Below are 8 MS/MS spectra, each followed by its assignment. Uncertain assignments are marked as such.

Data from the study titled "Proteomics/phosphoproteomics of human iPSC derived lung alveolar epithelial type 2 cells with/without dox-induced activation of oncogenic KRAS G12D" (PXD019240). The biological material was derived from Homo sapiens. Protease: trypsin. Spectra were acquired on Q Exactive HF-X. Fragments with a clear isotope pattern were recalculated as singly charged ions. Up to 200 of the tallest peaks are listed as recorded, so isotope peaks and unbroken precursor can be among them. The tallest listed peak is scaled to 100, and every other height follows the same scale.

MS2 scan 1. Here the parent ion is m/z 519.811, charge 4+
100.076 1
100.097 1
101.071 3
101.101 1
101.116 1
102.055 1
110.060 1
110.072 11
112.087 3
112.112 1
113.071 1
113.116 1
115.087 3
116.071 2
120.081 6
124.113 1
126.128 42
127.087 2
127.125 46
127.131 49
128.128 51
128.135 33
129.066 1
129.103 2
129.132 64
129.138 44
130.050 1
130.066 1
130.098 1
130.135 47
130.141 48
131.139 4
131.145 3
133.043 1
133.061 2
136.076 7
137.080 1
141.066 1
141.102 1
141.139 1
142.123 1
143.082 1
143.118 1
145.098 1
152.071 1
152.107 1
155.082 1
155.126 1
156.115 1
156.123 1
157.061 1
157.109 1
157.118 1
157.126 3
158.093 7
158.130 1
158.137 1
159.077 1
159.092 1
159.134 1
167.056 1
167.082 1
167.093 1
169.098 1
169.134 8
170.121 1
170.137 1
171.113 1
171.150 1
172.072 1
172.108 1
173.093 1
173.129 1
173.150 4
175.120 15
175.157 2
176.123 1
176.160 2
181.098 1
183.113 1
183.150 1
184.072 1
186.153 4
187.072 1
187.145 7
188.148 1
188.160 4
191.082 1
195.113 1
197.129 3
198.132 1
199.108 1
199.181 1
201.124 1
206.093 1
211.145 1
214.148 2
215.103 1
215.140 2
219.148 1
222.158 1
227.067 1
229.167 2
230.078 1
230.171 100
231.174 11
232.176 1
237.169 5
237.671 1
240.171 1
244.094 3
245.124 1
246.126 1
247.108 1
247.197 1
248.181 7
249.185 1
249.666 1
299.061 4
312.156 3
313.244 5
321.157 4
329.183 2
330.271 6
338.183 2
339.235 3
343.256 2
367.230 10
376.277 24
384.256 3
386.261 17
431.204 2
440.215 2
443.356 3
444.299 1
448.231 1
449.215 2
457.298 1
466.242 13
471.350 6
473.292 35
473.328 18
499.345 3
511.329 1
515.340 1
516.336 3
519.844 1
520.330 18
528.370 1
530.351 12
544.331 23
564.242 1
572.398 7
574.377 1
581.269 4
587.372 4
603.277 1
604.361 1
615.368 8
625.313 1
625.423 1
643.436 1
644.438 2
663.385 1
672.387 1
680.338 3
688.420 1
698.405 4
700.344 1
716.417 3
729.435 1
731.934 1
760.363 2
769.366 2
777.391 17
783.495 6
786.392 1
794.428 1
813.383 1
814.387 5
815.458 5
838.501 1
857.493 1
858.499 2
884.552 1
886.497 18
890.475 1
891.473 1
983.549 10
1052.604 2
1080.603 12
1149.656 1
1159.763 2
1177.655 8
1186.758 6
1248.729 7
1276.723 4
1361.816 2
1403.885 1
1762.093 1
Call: [TMT6plex]-KDAATIK[TMT6plex]LPVDQYR
Assignment confidence: 0.65
Next best: K[TMT6plex]DAATIK[TMT6plex]LPVDQYR, probability 0.30
Matched peaks (best match):
ion	m/z
intact tag	230.171
reporter ion	129.132
reporter ion	128.128
reporter ion	127.131
reporter ion	130.141
reporter ion	130.135
reporter ion	127.125
reporter ion	129.138
reporter ion	126.128
b(2)	473.292
reporter ion	128.135
b(3)	544.331
y(6)	777.391
y(1)	175.120
y(3)	466.242
intact tag iso1	231.174
b(4)	615.368
internal-TIK[TMT6plex]	572.398
immonium Y	136.076
y(1)-NH3	158.093
a(1)	330.271
b(7)	1186.758
y(4)	581.269
reporter ion	131.139
a(4)	587.372
b(5)-H2O	698.405
y(2)-NH3	321.157
immonium Q	101.071
y(5)	680.338
b(5)	716.417
a(3)	516.336
internal-PVD	312.156
immonium R-NH3	112.087
reporter ion	131.145
internal-PVDQ	440.215
y(2)	338.183
y(3)-NH3	449.215
y(6)-NH3	760.363
internal-ATIK[TMT6plex]	643.436
a(5)	688.420
y(1) iso1	176.123
y(4)-NH3	564.242
intact tag iso2	232.176
y(3)-H2O	448.231
y(1)-H2O	157.109
internal-PVDQY	603.277
immonium Y iso1	137.080
y(7)	890.475

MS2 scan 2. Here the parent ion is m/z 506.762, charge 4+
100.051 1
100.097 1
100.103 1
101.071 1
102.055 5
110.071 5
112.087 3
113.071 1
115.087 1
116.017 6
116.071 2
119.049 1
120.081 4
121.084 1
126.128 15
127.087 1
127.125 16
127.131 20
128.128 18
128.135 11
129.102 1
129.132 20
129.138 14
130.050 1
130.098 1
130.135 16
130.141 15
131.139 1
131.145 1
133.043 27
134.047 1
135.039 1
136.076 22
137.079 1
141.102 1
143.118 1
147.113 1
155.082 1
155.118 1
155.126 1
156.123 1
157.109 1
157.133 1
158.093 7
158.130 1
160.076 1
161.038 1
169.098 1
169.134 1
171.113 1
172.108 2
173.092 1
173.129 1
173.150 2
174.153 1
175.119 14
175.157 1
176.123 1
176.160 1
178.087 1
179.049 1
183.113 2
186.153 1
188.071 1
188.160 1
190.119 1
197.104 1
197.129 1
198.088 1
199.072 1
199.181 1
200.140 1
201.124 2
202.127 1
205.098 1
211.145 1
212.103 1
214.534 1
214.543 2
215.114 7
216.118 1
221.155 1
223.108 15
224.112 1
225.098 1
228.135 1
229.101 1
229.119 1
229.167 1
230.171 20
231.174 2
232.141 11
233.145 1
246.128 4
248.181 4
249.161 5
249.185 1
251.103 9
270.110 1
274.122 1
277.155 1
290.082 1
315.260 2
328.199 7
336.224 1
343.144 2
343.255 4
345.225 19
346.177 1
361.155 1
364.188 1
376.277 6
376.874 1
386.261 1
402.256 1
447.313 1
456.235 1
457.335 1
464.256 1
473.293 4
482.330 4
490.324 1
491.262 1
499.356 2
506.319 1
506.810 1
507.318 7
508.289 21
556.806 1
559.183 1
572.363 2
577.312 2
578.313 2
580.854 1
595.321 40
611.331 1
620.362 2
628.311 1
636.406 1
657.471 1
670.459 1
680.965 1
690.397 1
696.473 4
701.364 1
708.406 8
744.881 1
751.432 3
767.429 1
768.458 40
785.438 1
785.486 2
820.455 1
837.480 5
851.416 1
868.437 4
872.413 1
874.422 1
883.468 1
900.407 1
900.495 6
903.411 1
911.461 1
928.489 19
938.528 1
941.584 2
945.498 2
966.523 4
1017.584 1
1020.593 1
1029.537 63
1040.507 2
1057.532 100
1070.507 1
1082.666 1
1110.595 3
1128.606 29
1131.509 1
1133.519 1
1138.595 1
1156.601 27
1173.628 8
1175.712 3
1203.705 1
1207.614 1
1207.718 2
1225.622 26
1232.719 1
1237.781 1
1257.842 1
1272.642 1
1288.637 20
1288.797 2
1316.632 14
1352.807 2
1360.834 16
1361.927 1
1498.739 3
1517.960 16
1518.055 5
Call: [TMT6plex]-LRPGDC[Carbamidomethyl]EVC[Carbamidomethyl]ISYLGR
Assignment confidence: 0.99
Matched peaks:
ion	m/z
b(7)	1057.532
a(7)	1029.537
y(5)	595.321
b(5)	768.458
a(8)	1128.606
b(8)	1156.601
immonium C(cam)	133.043
immonium Y	136.076
intact tag	230.171
reporter ion	127.131
a(9)	1288.637
reporter ion	129.132
b(6)	928.489
y(3)	345.225
reporter ion	128.128
reporter ion	127.125
reporter ion	130.135
reporter ion	130.141
reporter ion	126.128
internal-SY-CO	223.108
reporter ion	129.138
y(1)	175.119
b(9)	1316.632
reporter ion	128.135
y(2)	232.141
internal-SY	251.103
y(6)	708.406
y(2)-NH3	215.114
y(1)-NH3	158.093
y(3)-NH3	328.199
a(6)	900.495
immonium E	102.055
internal-YL-CO	249.161
b(1)	343.255
internal-C[Carbamidomethyl]I-CO	246.128
b(2)-NH3	482.330
y(7)	868.437
b(5)-NH3	751.432
b(11)-H2O	1498.739
immonium R-NH3	112.087
intact tag iso1	231.174
internal-IS-H2O	183.113
internal-C[Carbamidomethyl]IS-H2O	343.144
y(5)-H2O	577.312
b(7)-NH3	1040.507
b(2)	499.356
internal-IS	201.124
a(1)	315.260
internal-ISY	364.188
immonium Y iso1	137.079
internal-PGD	270.110
internal-ISY-H2O	346.177
b(8)-H2O	1138.595
reporter ion	131.139
internal-YL	277.155
internal-SY-CO iso1	224.112
internal-C[Carbamidomethyl]I	274.122
reporter ion	131.145
y(1)-H2O	157.109
internal-LG	171.113
internal-C[Carbamidomethyl]IS	361.155
b(6)-NH3	911.461
y(4)-NH3	491.262
internal-IS-CO	173.129
b(6)-NH3^2+	456.235
immonium C(cam) iso1	134.047
internal-C[Carbamidomethyl]E	290.082
internal-PG-CO	127.087
y(2)-NH3 iso1	216.118
y(2) iso1	233.145
y(1) iso1	176.123
b(4)-NH3	636.406
y(6)-H2O	690.397
internal-PGDC[Carbamidomethyl]E	559.183
internal-LG-CO	143.118
internal-EV	229.119
internal-PG	155.082
internal-IS iso1	202.127
y(7)-NH3	851.416

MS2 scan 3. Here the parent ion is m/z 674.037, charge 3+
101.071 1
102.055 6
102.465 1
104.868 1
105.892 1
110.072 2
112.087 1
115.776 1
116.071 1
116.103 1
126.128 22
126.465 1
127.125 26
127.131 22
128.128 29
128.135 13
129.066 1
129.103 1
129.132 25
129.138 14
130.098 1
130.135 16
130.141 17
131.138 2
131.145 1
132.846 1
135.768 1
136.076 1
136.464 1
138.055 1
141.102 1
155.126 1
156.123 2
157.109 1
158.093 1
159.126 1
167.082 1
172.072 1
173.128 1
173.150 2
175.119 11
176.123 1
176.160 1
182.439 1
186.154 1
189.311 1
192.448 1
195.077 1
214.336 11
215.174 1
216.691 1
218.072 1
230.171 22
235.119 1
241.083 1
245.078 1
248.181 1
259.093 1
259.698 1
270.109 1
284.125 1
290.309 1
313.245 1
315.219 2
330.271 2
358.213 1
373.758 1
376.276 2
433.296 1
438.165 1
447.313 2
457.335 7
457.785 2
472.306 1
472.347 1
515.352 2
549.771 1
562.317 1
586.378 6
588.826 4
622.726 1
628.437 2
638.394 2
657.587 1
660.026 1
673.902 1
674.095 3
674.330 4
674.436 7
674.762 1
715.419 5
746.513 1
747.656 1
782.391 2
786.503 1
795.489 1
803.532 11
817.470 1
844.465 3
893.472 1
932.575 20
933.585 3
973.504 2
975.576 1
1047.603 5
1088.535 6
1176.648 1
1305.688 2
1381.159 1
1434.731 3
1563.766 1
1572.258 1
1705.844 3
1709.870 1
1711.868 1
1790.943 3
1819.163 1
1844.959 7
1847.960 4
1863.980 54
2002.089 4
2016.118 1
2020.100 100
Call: [TMT6plex]-KVEEEEDESALK[TMT6plex]R
Assignment confidence: 0.70
Next best: K[TMT6plex]VEEEEDESALK[TMT6plex]R, probability 0.30
Matched peaks (best match):
ion	m/z
precursor	2020.100
reporter ion	128.128
reporter ion	127.125
reporter ion	129.132
reporter ion	127.131
intact tag	230.171
reporter ion	126.128
y(6)	932.575
reporter ion	130.141
reporter ion	130.135
reporter ion	129.138
reporter ion	128.135
y(1)	175.119
y(5)	803.532
b(2)	457.335
b(7)	1088.535
b(3)	586.378
immonium E	102.055
y(7)	1047.603
b(4)	715.419
y(8)^2+	588.826
y(6) iso1	933.585
y(10)	1434.731
b(5)	844.465
reporter ion	131.138
y(6)-H2O^2+	457.785
y(2)-NH3	515.352
y(9)	1305.688
y(11)^2+	782.391
a(1)	330.271
b(6)	973.504
y(3)-NH3	628.437
b(4)^2+	358.213
y(5)-NH3	786.503
reporter ion	131.145
y(8)	1176.648
immonium R-NH3	112.087
y(1)-NH3	158.093
y(11)	1563.766
y(1) iso1	176.123
y(1)-H2O	157.109

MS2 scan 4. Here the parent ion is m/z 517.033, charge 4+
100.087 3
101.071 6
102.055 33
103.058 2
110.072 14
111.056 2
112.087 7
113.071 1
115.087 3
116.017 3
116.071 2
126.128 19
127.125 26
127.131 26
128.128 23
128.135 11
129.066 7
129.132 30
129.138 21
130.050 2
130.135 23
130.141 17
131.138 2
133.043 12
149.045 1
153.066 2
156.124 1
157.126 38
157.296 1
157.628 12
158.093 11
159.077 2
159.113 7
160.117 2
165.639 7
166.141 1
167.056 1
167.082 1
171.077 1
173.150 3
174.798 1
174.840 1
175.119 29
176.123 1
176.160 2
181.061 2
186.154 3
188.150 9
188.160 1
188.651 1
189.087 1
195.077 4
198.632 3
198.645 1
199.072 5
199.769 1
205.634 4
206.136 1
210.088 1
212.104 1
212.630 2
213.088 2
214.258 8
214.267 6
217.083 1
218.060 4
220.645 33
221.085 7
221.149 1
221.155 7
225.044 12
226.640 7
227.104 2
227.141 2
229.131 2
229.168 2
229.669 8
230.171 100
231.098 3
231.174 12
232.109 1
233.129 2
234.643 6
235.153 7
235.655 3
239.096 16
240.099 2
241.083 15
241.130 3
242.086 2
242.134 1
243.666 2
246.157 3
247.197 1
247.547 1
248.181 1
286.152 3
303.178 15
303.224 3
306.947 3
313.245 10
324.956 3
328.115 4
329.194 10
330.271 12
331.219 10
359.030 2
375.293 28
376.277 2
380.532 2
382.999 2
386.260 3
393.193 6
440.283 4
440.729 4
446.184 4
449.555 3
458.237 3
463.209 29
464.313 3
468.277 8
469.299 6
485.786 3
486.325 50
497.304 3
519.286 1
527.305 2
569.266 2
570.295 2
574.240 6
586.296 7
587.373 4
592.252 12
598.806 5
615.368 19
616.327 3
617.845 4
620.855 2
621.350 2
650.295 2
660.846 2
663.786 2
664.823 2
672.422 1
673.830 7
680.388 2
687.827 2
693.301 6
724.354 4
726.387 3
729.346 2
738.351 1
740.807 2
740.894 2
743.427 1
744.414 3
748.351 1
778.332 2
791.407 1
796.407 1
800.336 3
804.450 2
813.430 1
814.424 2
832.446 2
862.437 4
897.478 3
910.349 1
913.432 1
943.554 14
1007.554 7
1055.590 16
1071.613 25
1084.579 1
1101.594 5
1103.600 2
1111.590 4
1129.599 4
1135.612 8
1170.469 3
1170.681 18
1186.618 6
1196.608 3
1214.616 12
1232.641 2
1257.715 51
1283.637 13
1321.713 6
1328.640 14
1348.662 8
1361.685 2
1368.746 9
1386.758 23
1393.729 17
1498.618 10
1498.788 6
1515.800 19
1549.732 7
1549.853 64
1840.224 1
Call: K[TMT6plex]QEESVQK[TMT6plex]QEAM[Oxidation]R
Assignment confidence: 0.90
Matched peaks:
ion	m/z
intact tag	230.171
y(9)-CH4SO	1257.715
b(2)	486.325
immonium E	102.055
reporter ion	129.132
y(1)	175.119
reporter ion	127.131
reporter ion	127.125
y(7)-CH4SO	1071.613
reporter ion	128.128
y(10)-CH4SO	1386.758
reporter ion	130.135
reporter ion	129.138
reporter ion	126.128
y(11)-CH4SO	1515.800
b(3)	615.368
y(8)-CH4SO	1170.681
reporter ion	130.141
y(6)-CH4SO	943.554
intact tag iso1	231.174
a(1)	330.271
reporter ion	128.135
y(1)-NH3	158.093
y(3)-CH4SO	329.194
y(7)	1135.612
b(2)-NH3^2+	235.153
y(5)-CH4SO	586.296
immonium R-NH3	112.087
y(6)	1007.554
b(2)-NH3	469.299
y(9)	1321.713
immonium Q	101.071
y(3)	393.193
a(3)	587.373
y(8)^2+	617.845
b(2)-NH3^2+ iso1	235.655
b(4)	744.414
y(4)-CH4SO	458.237
y(2)-NH3^2+	153.066
immonium E iso1	103.058
reporter ion	131.138
y(5)	650.295
b(5)-NH3	814.424
b(2)^2+	243.666
b(5)-H2O	813.430
y(1) iso1	176.123

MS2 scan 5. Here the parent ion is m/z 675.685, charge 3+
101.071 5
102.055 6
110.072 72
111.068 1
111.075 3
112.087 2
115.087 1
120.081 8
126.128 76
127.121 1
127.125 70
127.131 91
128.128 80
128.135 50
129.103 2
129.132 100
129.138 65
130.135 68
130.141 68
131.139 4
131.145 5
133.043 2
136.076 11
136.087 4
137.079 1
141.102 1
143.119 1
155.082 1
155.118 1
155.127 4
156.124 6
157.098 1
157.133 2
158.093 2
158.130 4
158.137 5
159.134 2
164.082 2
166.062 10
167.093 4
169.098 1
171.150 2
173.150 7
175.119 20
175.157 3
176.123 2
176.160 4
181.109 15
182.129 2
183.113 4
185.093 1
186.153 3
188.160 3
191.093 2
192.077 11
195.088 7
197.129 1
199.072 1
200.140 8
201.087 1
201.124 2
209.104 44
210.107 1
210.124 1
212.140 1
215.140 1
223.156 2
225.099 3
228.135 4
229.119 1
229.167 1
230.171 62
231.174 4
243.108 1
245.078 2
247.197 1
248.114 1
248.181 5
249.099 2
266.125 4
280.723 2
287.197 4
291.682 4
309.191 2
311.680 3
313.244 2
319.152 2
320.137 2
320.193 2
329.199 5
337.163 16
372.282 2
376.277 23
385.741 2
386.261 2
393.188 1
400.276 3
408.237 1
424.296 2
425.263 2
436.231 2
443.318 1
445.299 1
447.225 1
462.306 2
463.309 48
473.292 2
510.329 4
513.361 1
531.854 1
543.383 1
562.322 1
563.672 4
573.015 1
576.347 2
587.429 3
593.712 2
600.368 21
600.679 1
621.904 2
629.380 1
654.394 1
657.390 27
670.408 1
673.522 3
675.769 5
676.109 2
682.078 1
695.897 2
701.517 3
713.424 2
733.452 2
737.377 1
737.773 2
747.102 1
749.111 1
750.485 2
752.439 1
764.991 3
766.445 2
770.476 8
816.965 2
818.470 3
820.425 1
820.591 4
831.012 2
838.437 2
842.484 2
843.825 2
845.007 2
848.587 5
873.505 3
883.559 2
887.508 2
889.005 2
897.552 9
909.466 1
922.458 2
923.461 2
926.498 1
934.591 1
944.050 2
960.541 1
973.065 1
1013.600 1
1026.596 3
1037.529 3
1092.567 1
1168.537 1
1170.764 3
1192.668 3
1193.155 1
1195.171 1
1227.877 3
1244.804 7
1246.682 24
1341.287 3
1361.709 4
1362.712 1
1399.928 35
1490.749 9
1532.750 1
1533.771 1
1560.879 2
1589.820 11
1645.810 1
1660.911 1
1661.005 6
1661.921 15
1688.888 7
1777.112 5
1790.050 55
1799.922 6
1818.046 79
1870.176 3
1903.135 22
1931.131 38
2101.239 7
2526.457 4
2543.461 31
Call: AHQVVEDGYEFFAK[TMT6plex]R
Assignment confidence: 0.99
Matched peaks:
ion	m/z
reporter ion	129.132
reporter ion	127.131
reporter ion	128.128
reporter ion	126.128
immonium H	110.072
reporter ion	127.125
reporter ion	130.135
reporter ion	130.141
reporter ion	129.138
intact tag	230.171
reporter ion	128.135
b(2)	209.104
y(8)	1246.682
y(1)	175.119
b(3)	337.163
a(2)	181.109
immonium Y	136.076
y(11)	1589.820
y(10)	1490.749
y(5)	897.552
immonium F	120.081
y(12)	1688.888
y(13)-NH3	1799.922
immonium E	102.055
immonium Q	101.071
reporter ion	131.145
reporter ion	131.139
intact tag iso1	231.174
y(9)	1361.709
immonium H iso1	111.075
y(6)	1026.596
b(3)-H2O	319.152
immonium R-NH3	112.087
b(3)-NH3	320.137
y(1) iso1	176.123
y(1)-NH3	158.093
y(4)	750.485
y(4)-NH3	733.452
b(4)	436.231
b(2)-H2O	191.093
b(2) iso1	210.107
a(4)	408.237
y(9) iso1	1362.712
reporter ion	127.121
immonium Y iso1	137.079

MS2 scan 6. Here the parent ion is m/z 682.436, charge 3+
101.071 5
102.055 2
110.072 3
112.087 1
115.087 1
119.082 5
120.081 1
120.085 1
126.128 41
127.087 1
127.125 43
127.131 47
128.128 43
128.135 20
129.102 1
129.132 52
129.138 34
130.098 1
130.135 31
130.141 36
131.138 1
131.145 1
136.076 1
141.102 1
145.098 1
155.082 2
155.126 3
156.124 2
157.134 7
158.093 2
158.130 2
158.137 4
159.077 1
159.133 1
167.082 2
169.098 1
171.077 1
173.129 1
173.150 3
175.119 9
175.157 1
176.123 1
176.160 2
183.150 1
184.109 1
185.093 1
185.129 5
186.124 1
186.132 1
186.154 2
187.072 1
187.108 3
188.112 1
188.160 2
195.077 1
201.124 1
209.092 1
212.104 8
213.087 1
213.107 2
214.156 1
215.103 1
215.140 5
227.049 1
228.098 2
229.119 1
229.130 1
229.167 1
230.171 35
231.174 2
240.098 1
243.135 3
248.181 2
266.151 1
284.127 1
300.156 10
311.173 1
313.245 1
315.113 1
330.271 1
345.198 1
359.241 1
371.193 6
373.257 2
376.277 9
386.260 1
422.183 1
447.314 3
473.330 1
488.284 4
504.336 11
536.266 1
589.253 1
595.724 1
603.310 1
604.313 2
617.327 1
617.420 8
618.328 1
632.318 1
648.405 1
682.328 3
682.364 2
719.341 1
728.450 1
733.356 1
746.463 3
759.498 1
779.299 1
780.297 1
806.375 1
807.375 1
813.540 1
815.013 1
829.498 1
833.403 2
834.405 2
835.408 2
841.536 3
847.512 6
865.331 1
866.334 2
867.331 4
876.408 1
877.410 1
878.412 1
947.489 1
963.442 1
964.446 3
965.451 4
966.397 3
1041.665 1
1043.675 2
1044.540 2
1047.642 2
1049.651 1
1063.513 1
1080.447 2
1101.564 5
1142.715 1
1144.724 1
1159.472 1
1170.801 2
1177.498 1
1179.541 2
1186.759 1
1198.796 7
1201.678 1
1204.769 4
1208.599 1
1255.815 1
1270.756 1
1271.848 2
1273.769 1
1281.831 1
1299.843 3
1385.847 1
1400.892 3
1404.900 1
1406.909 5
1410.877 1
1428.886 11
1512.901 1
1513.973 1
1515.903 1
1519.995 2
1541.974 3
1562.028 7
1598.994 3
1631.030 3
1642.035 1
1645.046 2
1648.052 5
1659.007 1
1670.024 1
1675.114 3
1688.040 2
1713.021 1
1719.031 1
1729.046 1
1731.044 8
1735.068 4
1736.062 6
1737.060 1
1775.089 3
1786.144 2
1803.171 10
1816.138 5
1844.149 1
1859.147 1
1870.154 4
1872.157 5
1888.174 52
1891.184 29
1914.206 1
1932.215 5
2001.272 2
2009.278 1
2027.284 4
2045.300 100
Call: LEQIK[TMT6plex]K[TMT6plex]TELGAK[TMT6plex]
Assignment confidence: 0.99
Matched peaks:
ion	m/z
precursor	2045.300
reporter ion	129.132
reporter ion	127.131
reporter ion	127.125
reporter ion	128.128
reporter ion	126.128
reporter ion	130.141
intact tag	230.171
reporter ion	129.138
reporter ion	130.135
reporter ion	128.135
y(3)	504.336
b(8)	1428.886
internal-ELG	300.156
y(10)	1803.171
y(1)	376.277
y(4)	617.420
y(8)	1562.028
b(6)	1198.796
b(3)	371.193
y(6)	847.512
a(2)	215.140
immonium Q	101.071
y(11)	1932.215
y(7)	1204.769
y(9)	1675.114
b(7)	1299.843
y(5)	746.463
b(2)	243.135
b(9)	1541.974
b(5)	841.536
a(8)	1400.892
y(2)	447.314
b(10)	1598.994
a(7)	1271.848
intact tag iso1	231.174
immonium E	102.055
y(10)-NH3	1786.144
a(6)	1170.801
y(11)-H2O	1914.206
b(11)	1670.024
reporter ion	131.138
a(9)	1513.973
a(11)	1642.035
reporter ion	131.145
y(6)-H2O	829.498
b(8)-H2O	1410.877
b(7)-H2O	1281.831
a(5)	813.540
y(5)-H2O	728.450
y(7)-H2O	1186.759

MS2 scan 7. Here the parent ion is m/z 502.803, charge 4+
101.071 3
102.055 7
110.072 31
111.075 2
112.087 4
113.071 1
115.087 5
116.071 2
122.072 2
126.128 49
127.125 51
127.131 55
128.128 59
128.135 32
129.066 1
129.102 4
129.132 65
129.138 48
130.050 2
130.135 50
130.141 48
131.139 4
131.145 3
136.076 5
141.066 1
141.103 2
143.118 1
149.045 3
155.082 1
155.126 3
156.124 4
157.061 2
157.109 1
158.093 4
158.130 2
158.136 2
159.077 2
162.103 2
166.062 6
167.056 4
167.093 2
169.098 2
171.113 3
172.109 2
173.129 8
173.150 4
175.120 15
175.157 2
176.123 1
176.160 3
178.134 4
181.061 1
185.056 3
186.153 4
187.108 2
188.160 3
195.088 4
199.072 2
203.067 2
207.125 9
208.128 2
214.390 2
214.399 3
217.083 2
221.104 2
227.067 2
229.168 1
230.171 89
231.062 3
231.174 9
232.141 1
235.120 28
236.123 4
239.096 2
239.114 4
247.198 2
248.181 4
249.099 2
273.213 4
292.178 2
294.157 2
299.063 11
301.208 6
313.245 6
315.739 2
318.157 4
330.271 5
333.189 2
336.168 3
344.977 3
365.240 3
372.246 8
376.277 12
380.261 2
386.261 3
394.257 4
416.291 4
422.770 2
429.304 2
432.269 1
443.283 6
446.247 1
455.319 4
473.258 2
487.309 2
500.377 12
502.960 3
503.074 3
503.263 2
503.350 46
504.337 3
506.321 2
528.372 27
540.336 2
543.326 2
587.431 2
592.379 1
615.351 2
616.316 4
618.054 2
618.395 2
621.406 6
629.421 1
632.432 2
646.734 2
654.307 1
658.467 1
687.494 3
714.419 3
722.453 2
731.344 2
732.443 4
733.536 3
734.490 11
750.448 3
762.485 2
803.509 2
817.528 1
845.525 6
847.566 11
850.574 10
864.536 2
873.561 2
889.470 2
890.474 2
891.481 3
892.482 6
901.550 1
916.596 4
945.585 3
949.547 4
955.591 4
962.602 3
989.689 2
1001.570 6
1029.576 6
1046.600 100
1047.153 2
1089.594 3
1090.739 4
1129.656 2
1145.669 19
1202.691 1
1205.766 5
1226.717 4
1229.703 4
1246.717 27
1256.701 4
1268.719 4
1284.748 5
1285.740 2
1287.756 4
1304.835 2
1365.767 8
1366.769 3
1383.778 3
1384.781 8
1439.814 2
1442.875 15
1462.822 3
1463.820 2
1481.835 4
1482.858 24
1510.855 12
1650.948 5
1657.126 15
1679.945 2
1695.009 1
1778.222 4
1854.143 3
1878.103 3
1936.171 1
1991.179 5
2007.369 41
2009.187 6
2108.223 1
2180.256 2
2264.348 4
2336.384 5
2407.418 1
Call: IGK[TMT6plex]PHTVPC[Carbamidomethyl]K[TMT6plex]VTGR
Assignment confidence: 0.99
Matched peaks:
ion	m/z
y(7)	1046.600
intact tag	230.171
reporter ion	129.132
reporter ion	128.128
reporter ion	127.131
reporter ion	127.125
reporter ion	130.135
reporter ion	126.128
reporter ion	129.138
reporter ion	130.141
reporter ion	128.135
immonium H	110.072
y(9)	1246.717
b(3)	528.372
y(8)	1145.669
y(1)	175.120
a(3)	500.377
a(5)	734.490
intact tag iso1	231.174
y(10)-H2O	1365.767
y(7)-NH3	1029.576
b(6)-H2O	845.525
y(1)-NH3	158.093
immonium R-NH3	112.087
y(6)	949.547
reporter ion	131.139
internal-PHT-H2O	318.157
b(2)	171.113
internal-VPC[Carbamidomethyl]K[TMT6plex]	714.419
b(7)	962.602
reporter ion	131.145
y(10)-H2O iso1	1366.769
internal-PHT	336.168
y(10)	1383.778
y(5)-H2O^2+	386.261
y(11)-H2O	1462.822
y(3)	333.189
y(9)-NH3^2+	615.351
b(5)	762.485
immonium H iso1	111.075
y(11)-H2O iso1	1463.820
b(6)^2+	432.269
a(2)	143.118
internal-K[TMT6plex]PH	592.379
y(2)	232.141
y(1)-H2O	157.109
y(1) iso1	176.123

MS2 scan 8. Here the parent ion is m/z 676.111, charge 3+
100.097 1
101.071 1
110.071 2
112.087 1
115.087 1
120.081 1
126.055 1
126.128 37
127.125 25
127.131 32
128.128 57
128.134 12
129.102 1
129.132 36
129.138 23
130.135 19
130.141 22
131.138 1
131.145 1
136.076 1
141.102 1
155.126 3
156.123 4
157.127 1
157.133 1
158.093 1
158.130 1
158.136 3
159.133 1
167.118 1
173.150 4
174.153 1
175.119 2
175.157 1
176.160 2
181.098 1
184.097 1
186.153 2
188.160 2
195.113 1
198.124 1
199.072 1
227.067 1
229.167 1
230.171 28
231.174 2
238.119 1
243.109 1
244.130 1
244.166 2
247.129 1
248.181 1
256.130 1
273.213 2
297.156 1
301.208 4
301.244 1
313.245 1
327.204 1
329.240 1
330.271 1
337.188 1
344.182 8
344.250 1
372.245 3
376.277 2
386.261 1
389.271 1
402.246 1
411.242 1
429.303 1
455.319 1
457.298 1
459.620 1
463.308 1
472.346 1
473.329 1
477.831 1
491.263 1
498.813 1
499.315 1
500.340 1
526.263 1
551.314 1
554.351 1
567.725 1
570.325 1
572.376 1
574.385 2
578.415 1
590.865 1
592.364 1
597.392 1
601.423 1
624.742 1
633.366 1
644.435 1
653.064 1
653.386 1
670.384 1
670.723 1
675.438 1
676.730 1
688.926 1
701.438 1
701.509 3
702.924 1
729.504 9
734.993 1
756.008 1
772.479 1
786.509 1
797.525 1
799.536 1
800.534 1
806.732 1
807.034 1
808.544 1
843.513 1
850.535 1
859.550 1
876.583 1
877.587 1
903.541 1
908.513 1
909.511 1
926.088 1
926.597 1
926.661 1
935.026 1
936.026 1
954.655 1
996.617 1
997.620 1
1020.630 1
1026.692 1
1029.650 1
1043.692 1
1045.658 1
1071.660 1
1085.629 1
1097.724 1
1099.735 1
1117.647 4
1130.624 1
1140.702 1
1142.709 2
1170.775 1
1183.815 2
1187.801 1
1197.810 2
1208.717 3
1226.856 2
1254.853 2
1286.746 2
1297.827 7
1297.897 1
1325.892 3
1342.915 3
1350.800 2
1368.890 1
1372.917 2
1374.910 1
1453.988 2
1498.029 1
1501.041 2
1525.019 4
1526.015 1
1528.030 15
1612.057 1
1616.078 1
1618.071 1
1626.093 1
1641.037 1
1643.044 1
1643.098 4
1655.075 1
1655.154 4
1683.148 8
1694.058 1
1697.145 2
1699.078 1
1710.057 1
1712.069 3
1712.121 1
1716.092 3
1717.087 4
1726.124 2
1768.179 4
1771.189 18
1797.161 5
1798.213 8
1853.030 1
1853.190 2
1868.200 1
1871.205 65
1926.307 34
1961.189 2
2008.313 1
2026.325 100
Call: [TMT6plex]-AAK[TMT6plex]PK[TMT6plex]AAK[Succinyl]PK[TMT6plex]
Assignment confidence: 0.40
Matched peaks:
ion	m/z
precursor	2026.325
reporter ion	128.128
reporter ion	126.128
reporter ion	129.132
reporter ion	127.131
intact tag	230.171
reporter ion	127.125
reporter ion	129.138
reporter ion	130.141
reporter ion	130.135
reporter ion	128.134
b(3)	729.504
y(7)	1297.827
b(1)	301.208
a(3)	701.509
b(7)	1325.892
b(2)	372.245
y(9)	1726.124
b(6)	1254.853
a(1)	273.213
a(6)	1226.856
intact tag iso1	231.174
y(1)	376.277
b(5)	1183.815
y(2)-H2O	455.319
a(2)	344.250
reporter ion	131.138
y(3)	701.438
y(5)	843.513
y(4)	772.479
a(7)	1297.897
reporter ion	131.145
y(8)	1655.075
y(2)	473.329
b(4)-H2O	808.544